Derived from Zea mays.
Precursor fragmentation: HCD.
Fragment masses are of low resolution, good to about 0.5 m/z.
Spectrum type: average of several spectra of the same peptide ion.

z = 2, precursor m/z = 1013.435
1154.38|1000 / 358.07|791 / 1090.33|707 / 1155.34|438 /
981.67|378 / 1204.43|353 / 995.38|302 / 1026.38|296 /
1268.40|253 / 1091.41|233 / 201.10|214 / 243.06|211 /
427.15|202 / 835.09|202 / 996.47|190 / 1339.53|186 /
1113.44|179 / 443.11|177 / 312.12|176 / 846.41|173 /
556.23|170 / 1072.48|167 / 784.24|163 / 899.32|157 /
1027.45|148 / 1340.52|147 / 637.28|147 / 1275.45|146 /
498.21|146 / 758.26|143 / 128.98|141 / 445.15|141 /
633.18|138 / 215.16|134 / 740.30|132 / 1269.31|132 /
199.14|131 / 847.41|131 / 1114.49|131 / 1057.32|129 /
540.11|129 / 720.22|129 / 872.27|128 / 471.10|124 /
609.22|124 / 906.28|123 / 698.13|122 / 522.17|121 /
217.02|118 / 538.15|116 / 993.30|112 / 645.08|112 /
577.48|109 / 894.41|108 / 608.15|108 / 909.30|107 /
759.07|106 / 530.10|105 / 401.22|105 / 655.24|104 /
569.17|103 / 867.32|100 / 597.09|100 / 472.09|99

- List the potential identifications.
  LEDLSEANPSADM[Oxidation]DEM[Oxidation]VK
Certainty: 0.99
Not ruled out: none

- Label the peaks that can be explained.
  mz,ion
1154.38,y10
358.07,b3
1155.34,y10 13C
1268.40,y11
243.06,b2
835.09,y15 2+
1339.53,y12
443.11,a4
784.24,y6
899.32,y7
1340.52,y12 13C
637.28,y5
758.26,b7
128.98,y1-H2O
215.16,a2
740.30,b7-H2O
1269.31,y11 13C
1057.32,y9
540.11,b5-H2O
872.27,b8
471.10,b4
522.17,y4

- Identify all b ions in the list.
  b2, b3, b4, b7 and b8.